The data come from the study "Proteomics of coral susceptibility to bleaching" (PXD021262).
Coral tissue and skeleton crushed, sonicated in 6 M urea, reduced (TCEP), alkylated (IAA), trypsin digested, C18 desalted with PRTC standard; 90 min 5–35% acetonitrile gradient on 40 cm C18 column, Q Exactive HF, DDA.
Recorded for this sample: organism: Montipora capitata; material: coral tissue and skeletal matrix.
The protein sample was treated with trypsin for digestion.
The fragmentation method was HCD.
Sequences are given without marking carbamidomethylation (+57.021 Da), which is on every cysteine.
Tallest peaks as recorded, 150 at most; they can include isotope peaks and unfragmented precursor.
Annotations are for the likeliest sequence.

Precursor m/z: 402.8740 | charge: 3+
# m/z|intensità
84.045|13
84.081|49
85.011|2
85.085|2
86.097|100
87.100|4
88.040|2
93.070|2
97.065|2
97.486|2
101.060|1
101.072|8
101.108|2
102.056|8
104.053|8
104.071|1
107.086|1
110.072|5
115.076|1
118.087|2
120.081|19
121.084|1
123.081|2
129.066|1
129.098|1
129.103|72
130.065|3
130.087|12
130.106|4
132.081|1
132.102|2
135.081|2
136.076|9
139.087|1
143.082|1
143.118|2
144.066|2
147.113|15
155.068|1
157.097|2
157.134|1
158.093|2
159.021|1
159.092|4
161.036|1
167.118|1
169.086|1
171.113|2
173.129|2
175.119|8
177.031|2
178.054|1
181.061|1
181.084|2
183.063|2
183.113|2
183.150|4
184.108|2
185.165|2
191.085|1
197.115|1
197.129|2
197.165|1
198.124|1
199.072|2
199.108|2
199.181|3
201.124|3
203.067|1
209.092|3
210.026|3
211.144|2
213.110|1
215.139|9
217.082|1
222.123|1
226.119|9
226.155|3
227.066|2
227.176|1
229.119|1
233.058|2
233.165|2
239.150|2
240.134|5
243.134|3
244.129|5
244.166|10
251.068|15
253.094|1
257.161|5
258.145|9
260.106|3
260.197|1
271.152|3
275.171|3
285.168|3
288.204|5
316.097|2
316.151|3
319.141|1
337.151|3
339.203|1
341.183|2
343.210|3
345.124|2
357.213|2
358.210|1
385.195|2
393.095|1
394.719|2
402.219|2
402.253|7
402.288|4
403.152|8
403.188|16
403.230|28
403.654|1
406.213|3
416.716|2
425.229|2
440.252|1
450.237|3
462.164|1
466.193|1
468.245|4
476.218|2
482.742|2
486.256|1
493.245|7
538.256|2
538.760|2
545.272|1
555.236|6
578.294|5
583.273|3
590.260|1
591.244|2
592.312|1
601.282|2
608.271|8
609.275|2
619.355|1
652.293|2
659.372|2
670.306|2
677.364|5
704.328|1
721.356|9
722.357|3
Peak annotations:
147.113,y1 +K
275.171,y2 +Q
406.213,y3 +M
493.245,y4 +S
608.271,y5 +D
721.356,y6 +L
425.229,y7(2+) +K
482.742,y8(2+) +D
243.134,b2 +LE
486.256,b4 +DK
129.103,y1-18
130.087,y1-17
257.161,y2-18
258.145,y2-17
476.218,y4-17
590.260,y5-18
591.244,y5-17
704.328,y6-17
416.716,y7-17(2+)
538.256,y9-18(2+)
468.245,b4-18
215.139,a2
316.151,int LDS
357.213,int DKL
462.164,int DSMQ
84.045,Imm-E-18
84.081,Imm-K-17
86.097,Imm-L/I
88.040,Imm-D
101.072,Imm-Q
101.108,Imm-K
102.056,Imm-E
104.053,Imm-M
85.085,Imm-K-17 isotope
87.100,Imm-L/I isotope
130.106,y1-18 isotope
538.760,y9-18(2+) isotope
609.275,y5 isotope
722.357,y6 isotope
Proposed peptides:
* LEDKLDSMQK (confidence 99%)
Modifications: none
Molecular formula: C50H87N13O19S
Matched intensity: 53%
Cleavages seen: 8 of 9
Order not shown by the fragments: L1-E2